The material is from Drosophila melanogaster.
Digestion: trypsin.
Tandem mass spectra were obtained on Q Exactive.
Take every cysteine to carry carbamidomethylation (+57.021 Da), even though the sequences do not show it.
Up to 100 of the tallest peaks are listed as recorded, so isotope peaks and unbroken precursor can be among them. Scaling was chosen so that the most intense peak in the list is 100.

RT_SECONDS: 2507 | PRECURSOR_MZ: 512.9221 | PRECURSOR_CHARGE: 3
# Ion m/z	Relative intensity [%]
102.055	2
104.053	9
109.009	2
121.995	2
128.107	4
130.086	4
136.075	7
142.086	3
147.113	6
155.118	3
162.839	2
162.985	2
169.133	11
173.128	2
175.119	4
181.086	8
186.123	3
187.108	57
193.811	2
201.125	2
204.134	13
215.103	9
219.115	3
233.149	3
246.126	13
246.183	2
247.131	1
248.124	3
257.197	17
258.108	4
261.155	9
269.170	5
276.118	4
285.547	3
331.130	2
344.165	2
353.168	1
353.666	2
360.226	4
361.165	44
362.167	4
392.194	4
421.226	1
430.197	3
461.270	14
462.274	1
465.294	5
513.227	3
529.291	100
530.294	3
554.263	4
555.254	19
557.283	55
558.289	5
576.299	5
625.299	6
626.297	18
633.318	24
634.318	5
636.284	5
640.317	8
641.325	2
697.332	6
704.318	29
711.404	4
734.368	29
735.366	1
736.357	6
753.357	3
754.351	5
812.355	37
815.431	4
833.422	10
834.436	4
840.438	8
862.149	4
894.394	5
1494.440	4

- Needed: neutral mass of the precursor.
  The neutral mass is 1535.744 Da, from (m/z − 1.00728) × 3.

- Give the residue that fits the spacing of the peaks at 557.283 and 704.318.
  The gap amounts to 147.035; the matching residue is methionine (M) with oxidation at residue mass 147.035.

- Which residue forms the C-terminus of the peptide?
  The residue is lysine (K).

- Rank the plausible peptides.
  RGM(+15.99)PVM(+15.99)VTGDTGVGK (99%)

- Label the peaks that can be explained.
  immonium M at 104.053, y1-17 at 130.086, y1 at 147.113, int VT-28 at 173.128, b3(2+) at 181.086, y2-18 at 186.123, y2-17 at 187.108, int VT at 201.125, y2 at 204.134, int M(+15.99)PV at 344.165, y4 at 360.226, b3 at 361.165, b3 isotope at 362.167, y5 at 461.270, y5 isotope at 462.274, a5 at 529.291, a5 isotope at 530.294, b5 at 557.283, b5 isotope at 558.289, y6 at 576.299, y7 at 633.318, y7 isotope at 634.318, b6 at 704.318, y8 at 734.368, y8 isotope at 735.366, y9-18 at 815.431, b8-64 at 840.438

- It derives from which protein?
  Dynein heavy chain at 16F (Dhc16F, Q9VWZ3), residues 2025 to 2039.

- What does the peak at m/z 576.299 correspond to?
  Peak m/z 576.299 -> y6: the last 6 residues (DTGVGK), charge 1+.

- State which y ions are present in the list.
  y1, y2, y4, y5, y6, y7 and y8.

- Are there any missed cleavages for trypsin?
  1: after R1.